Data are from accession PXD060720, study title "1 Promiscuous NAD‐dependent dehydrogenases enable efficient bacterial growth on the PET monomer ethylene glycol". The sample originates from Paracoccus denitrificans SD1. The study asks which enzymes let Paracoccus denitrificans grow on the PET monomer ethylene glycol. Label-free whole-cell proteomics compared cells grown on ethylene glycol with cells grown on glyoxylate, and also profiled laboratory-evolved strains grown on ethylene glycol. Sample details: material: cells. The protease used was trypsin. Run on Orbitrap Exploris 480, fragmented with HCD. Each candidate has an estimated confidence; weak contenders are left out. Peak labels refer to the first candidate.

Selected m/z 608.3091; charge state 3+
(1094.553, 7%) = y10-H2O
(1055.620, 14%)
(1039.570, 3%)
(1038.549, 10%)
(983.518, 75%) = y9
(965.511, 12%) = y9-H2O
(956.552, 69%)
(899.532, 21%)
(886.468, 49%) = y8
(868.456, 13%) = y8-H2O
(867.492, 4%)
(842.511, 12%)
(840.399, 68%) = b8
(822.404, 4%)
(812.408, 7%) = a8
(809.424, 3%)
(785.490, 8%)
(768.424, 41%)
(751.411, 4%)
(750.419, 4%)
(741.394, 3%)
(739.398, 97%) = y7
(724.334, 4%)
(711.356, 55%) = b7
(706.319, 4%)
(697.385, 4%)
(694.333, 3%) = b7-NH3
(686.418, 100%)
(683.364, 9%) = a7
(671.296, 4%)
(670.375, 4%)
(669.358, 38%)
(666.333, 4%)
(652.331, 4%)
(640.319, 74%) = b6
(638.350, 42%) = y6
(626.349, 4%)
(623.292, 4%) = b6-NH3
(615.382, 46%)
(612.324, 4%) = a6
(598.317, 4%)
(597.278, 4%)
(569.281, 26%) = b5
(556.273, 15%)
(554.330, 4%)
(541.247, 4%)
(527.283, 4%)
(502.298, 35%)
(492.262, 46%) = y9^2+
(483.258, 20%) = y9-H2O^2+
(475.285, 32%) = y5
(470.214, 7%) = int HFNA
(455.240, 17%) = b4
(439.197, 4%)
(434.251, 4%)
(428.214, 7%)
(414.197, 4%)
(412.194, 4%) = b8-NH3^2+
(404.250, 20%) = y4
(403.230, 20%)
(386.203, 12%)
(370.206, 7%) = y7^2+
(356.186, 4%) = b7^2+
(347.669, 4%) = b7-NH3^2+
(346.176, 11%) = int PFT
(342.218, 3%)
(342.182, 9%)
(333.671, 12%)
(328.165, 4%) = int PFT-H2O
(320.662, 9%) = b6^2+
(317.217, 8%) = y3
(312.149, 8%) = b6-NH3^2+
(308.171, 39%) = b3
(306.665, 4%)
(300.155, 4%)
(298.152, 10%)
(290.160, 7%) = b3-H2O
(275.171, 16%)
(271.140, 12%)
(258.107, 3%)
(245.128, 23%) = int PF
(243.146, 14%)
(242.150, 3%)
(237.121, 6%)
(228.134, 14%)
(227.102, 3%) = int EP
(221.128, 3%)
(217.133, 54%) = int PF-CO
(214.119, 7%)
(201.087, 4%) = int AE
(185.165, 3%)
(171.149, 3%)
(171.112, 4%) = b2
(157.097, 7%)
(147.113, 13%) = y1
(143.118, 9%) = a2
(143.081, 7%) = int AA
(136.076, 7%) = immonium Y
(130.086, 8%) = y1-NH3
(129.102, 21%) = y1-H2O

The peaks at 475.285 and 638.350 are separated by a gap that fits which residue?
A gap of 163.065 fits tyrosine (Y), residue mass 163.063.

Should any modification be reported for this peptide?
None.

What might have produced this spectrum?
AVHFNAAEPFTYASGLK 99%

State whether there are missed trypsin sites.
Zero.

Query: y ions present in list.
y1, y3, y4, y5, y6, y7, y8 and y9.

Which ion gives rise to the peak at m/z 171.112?
Assignment for m/z 171.112: b2, i.e. the first 2 residues (AV), charge 1+.

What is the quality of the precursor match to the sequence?
m/z (calc) = 608.3089; error = +0.3 ppm.